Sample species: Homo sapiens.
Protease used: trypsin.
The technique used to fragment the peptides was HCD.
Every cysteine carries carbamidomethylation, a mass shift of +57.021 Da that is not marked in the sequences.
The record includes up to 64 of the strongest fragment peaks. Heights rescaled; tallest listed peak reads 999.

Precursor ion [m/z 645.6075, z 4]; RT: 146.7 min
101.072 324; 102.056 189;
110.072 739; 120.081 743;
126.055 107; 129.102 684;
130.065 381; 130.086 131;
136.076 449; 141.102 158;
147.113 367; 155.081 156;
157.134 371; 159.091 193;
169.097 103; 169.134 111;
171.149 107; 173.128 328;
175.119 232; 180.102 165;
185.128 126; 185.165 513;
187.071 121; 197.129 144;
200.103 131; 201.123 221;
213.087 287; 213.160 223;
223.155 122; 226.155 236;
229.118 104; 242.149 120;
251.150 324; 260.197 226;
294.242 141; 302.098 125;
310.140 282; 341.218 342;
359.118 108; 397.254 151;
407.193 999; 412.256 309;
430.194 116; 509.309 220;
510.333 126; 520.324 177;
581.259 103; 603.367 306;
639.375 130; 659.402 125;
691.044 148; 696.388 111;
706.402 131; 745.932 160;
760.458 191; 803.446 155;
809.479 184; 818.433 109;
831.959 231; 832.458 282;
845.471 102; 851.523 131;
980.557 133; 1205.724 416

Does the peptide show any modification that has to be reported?
Yes, record deamidation on N11.

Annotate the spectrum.
y1 147.113
y2 260.197
y3 397.254
y5 639.375
y10 1205.724
y10 2+ 603.367
y13 2+ 745.932
y14 2+ 803.446
y15 2+ 831.959
y19 3+ 691.044
b2 213.160
b3 341.218
b4 412.256
b5 509.309
b8 818.433
y1-H2O 129.102
y1-NH3 130.086
a2 185.165
int. N(deam)GE 302.098
int. PPD 310.140
int. GN(deam)GE 359.118
int. PPPD 407.193
int. PPDVGN(deam) 581.259
int. PKELVE 696.388
imm. Q 101.072
imm. E 102.056
imm. H 110.072
y15 2+ M+1 832.458

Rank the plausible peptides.
1. VLQAPPPDVGN(deam)GEVPKELVELHLK: confident

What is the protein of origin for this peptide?
Remodeling and spacing factor 1 (RSF1, Q96T23), residues 50 to 73.